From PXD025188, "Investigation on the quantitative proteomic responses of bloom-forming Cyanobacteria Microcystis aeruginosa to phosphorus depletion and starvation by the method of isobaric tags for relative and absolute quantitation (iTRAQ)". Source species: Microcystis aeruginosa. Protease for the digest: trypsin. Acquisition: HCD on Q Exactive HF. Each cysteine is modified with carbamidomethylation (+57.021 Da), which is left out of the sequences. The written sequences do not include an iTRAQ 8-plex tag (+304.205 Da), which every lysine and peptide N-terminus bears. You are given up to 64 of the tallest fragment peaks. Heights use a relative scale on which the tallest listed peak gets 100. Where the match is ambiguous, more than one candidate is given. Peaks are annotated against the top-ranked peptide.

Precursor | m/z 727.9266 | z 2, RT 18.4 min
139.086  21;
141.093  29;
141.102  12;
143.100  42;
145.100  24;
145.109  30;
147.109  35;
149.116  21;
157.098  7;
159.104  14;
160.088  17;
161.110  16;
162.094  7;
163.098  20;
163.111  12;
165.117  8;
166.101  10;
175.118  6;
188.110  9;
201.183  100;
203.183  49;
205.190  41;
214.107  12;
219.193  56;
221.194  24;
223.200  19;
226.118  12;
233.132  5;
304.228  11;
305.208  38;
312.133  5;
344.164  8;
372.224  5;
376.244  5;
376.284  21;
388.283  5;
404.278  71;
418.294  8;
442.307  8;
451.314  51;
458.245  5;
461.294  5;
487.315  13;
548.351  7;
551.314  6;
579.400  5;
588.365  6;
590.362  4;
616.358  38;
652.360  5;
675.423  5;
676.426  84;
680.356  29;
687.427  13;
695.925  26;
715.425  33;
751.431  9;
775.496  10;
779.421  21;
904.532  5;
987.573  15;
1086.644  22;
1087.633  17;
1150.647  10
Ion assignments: cleaved tag (305.208) | a1 (376.284) | b1 (404.278) | y1 (451.314) | b2-CH4SO (487.315) | b2 (551.314) | b3-CH4SO (616.358) | a3 (652.360) | y3 (676.426) | b3 (680.356) | precursor-CH4SO^2+ (695.925) | b4-CH4SO (715.425) | a4 (751.431) | y4 (775.496) | b4 (779.421) | y5 (904.532) | y6-CH4SO (987.573)
Likeliest peptide: VM[Oxidation]EVPQK, 98%
Mods: oxidation on M2 | Molecular formula: C50[13C]14H111N15[15N]2O18S | Theoretical neutral mass: 1453.8424 Da | Error: -2.6 ppm | Bonds covered: 5 of 6 | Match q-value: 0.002 | Protein: GDP-mannose 4,6-dehydratase (gmd, B0JKM4) | Location: 144-150 | Precursor neutral mass: 1453.839 Da | Residues whose order the peaks leave open: P5-Q6